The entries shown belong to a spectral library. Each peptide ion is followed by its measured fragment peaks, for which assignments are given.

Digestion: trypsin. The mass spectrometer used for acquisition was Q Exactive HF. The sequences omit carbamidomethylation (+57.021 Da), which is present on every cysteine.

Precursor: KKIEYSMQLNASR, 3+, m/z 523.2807
peak(110.0714, 39)
peak(120.0806, 10)
peak(129.1024, 100) <b2(2+)>
peak(130.0856, 6)
peak(136.0756, 68) <Y immonium>
peak(147.1125, 24)
peak(157.0970, 8)
peak(157.1329, 6)
peak(173.1261, 6)
peak(175.1190, 45) <y1>
peak(178.0535, 9)
peak(186.1223, 5)
peak(191.0844, 8)
peak(197.1280, 5)
peak(199.1796, 7)
peak(201.1236, 20)
peak(216.6600, 5)
peak(223.1560, 5)
peak(225.0976, 5)
peak(229.1181, 7)
peak(249.1597, 14)
peak(251.1476, 5)
peak(253.0941, 6)
peak(258.1450, 5)
peak(262.1512, 17) <y2>
peak(301.0585, 17)
peak(326.7556, 5)
peak(333.1856, 21) <y3>
peak(335.6842, 8) <y6-H2O(2+)>
peak(362.2057, 5)
peak(394.2255, 9)
peak(402.7331, 18)
peak(419.9944, 7)
peak(447.2297, 72) <y4>
peak(458.1957, 8)
peak(463.6876, 6)
peak(539.2596, 7)
peak(543.2992, 5) <y5-NH3>
peak(560.3160, 78) <y5>
peak(561.3088, 20) <b9(2+)>
peak(574.3345, 6)
peak(594.8343, 6)
peak(632.3211, 6)
peak(671.3525, 34) <y6-NH3>
peak(686.3208, 6)
peak(688.3765, 48) <y6>
peak(689.3713, 22)
peak(705.3331, 7)
peak(749.4222, 14) <b6>
peak(773.3898, 6)
peak(774.4100, 6)
peak(793.3834, 8)
peak(794.4023, 19)
peak(846.4237, 18)
peak(870.4600, 6)
peak(880.4470, 18) <b7>
peak(907.4754, 11)
peak(908.4057, 7)
peak(1001.5533, 6)
Reliability: secure

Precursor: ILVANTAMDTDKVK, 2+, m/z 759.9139
peak(110.0716, 21)
peak(126.0549, 5)
peak(129.1021, 18) <y1-H2O>
peak(130.0861, 6) <y1-NH3>
peak(136.0761, 9)
peak(141.1020, 6)
peak(147.1127, 13) <y1>
peak(171.1125, 6) <internal VA>
peak(175.1194, 4)
peak(185.1646, 6) <internal LV-CO>
peak(199.1805, 61) <a2>
peak(204.0862, 7)
peak(209.1044, 10)
peak(213.1591, 4) <internal LV>
peak(227.1752, 100) <b2>
peak(260.1958, 7)
peak(274.1024, 7)
peak(280.1389, 5)
peak(281.2206, 4)
peak(284.1972, 5) <internal LVA>
peak(285.1552, 5) <internal VAN>
peak(326.2430, 27) <b3>
peak(369.1732, 9)
peak(373.2801, 7)
peak(374.2771, 12) <y3>
peak(387.1868, 17)
peak(397.2804, 6) <b4>
peak(398.2388, 5) <internal LVAN>
peak(437.2293, 6)
peak(472.2737, 7) <y4-NH3>
peak(482.2591, 8)
peak(500.2725, 16)
peak(552.7726, 5) <y10-H2O(2+)>
peak(561.7767, 5) <y10(2+)>
peak(587.4116, 6)
peak(588.2841, 6) <y11-H2O(2+)>
peak(590.3513, 14) <y5>
peak(595.3405, 6) <b6-NH3>
peak(597.2957, 10) <y11(2+)>
peak(600.7891, 5)
peak(609.7993, 5)
peak(637.8224, 8) <y12-H2O(2+)>
peak(638.3128, 7) <y12-NH3(2+)>
peak(646.8300, 19) <y12(2+)>
peak(703.3674, 9) <y13(2+)>
peak(705.3798, 11) <y6>
peak(751.3958, 5) <precursor-NH3(2+)>
peak(836.4177, 19) <y7>
peak(865.5003, 12)
peak(866.4916, 5)
peak(907.4530, 29) <y8>
peak(943.4702, 8)
peak(1008.5026, 21) <y9>
peak(1047.4727, 6)
peak(1080.5364, 10)
peak(1081.5282, 14)
peak(1104.5538, 6)
peak(1105.5211, 7) <y10-NH3>
peak(1122.5450, 29) <y10>
peak(1175.5803, 6) <y11-H2O>
peak(1176.5630, 9) <y11-NH3>
peak(1193.5809, 52) <y11>
peak(1275.6238, 5) <y12-NH3>
peak(1292.6531, 30) <y12>
Reliability: secure